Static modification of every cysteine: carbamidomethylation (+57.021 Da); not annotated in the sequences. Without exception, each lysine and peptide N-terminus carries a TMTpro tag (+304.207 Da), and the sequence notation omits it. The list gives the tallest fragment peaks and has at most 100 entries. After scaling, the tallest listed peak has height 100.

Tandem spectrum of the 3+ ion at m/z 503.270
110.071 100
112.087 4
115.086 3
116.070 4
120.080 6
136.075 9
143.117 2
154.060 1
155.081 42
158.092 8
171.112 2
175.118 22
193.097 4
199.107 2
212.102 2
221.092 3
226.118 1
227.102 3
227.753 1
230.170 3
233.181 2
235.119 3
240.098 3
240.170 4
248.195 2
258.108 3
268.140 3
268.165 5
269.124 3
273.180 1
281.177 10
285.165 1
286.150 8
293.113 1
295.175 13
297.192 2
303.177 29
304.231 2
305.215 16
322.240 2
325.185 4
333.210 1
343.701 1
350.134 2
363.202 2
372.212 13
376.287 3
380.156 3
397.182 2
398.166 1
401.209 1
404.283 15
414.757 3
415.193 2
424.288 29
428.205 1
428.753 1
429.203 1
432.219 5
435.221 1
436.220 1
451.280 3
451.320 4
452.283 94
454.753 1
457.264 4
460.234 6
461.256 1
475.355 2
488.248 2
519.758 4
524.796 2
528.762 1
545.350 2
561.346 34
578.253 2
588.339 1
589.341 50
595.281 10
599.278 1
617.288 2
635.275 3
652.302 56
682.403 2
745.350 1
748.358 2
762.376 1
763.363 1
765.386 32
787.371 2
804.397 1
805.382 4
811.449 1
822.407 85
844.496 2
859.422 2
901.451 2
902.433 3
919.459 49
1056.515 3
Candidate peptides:
- FHPGLGYEQR	99%
Molecular formula: C63[13C]7H103N17[15N]2O18 | Matched intensity: 87% | Bond coverage: 9 of 9 | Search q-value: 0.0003 | Stretches of unproven order: none
Ion assignments: 175.12 is y1, 303.18 is y2, 432.22 is y3, 595.28 is y4, 652.30 is y5, 765.39 is y6, 822.41 is y7, 919.46 is y8, 460.23 is y8++, 1056.52 is y9, 528.76 is y9++, 452.28 is b1, 589.34 is b2, 295.18 is b2++, 343.70 is b3++, 372.21 is b4++, 428.75 is b5++, 457.26 is b6++, 158.09 is y1-NH3, 285.17 is y2-H2O, 286.15 is y2-NH3, 415.19 is y3-NH3, 578.25 is y4-NH3, 635.28 is y5-NH3, 748.36 is y6-NH3, 804.40 is y7-H2O, 805.38 is y7-NH3, 901.45 is y8-H2O, 902.43 is y8-NH3, 519.76 is y9-H2O++, 363.20 is b4-H2O++, 424.29 is a1, 561.35 is a2, 143.12 is int. GL-CO, 155.08 is int. PG, 171.11 is int. GL, 193.10 is int. GY-CO, 221.09 is int. GY, 235.12 is int. HP, 240.10 is int. EQ-H2O, 258.11 is int. EQ, 268.17 is int. PGL, 293.11 is int. YE, 325.19 is int. PGLG, 350.13 is int. GYE, 488.25 is int. PGLGY, 617.29 is int. PGLGYE, 110.07 is imm(H), 112.09 is imm(R-NH3), 120.08 is imm(F), 136.08 is imm(Y), 305.22 is cleaved tag

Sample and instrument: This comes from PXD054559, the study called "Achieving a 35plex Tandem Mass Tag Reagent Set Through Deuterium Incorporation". Organism(s): Homo sapiens. Conditions of this sample: material: cells. For digestion, trypsin was used. Fragmentation used: HCD.